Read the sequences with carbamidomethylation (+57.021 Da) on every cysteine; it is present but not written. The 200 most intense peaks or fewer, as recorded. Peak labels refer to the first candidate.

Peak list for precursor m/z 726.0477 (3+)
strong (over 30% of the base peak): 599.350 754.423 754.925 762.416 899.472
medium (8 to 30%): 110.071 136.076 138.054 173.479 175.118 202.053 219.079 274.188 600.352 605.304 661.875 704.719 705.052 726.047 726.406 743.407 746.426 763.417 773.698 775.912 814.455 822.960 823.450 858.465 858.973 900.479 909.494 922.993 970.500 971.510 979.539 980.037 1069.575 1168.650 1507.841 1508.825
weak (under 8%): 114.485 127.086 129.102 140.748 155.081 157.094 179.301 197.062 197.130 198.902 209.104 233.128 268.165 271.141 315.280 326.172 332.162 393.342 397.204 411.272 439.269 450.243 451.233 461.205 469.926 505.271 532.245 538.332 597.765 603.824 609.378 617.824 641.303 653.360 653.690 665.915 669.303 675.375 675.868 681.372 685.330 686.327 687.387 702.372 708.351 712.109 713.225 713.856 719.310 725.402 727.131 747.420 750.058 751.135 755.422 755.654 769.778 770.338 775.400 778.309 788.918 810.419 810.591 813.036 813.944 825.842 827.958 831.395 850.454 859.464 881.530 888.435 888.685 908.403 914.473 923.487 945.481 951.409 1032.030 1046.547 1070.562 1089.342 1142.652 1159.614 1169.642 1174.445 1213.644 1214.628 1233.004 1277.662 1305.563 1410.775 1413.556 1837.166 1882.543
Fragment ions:
599.350,y5
754.423,y12(2+)
754.925,y12(2+) isotope
762.416,y6
899.472,y7
980.037,y16(2+) isotope
274.188,y2
979.539,y16(2+)
219.079,b2
970.500,y8
136.076,immonium Y
110.071,immonium H
822.960,y13(2+)
1507.841,y12
175.118,y1
704.719,prec-64(3+)
600.352,y5 isotope
858.465,y14(2+)
705.052,prec-64(3+) isotope
1069.575,y9
922.993,y15(2+)
858.973,y14(2+) isotope
763.417,y6 isotope
1168.650,y10
900.479,y7 isotope
814.455,y13-17(2+)
726.047,prec(3+)
971.510,y8 isotope
605.304,b6-64
538.332,int PK(gg)VV
653.360,y16(3+)
923.487,y15(2+) isotope
209.104,int AH
451.233,int LEAH
813.944,y13-18(2+)
155.081,b2-64
450.243,y7(2+)
669.303,b6
439.269,int PK(gg)V
914.473,y15-17(2+)
268.165,b3-64
461.205,b4
1410.775,y11
332.162,b3
326.172,int PVE
755.422,y12(2+) 2nd isotope
1277.662,b11
653.690,y16(3+) isotope
532.245,b5
603.824,b10(2+)
702.372,y17(3+)
197.130,int PV
Leading candidate: AM(ox)LEAHPK(gg)VVAHYPVEVR
Confidence in the match: firm, 99%
Modified residues: oxidation on M2 and a diglycine remnant of ubiquitin on K8; Monoisotopic mass: 2175.1259 Da; Explained intensity: 61%; Backbone bonds with an ion: 15 of 17; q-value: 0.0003; Protein match: L-gulonolactone oxidase (Gulo, P58710); Protein's organism: Mus musculus; Stretches of unproven order: P14-E16

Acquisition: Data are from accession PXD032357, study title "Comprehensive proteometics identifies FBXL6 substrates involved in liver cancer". Organism: Mus musculus. Experimental condition: material: liver tissue; health: hepatocellular carcinoma. Cleaved with trypsin. The mass spectrometer used was Orbitrap Fusion, with HCD as the fragmentation method.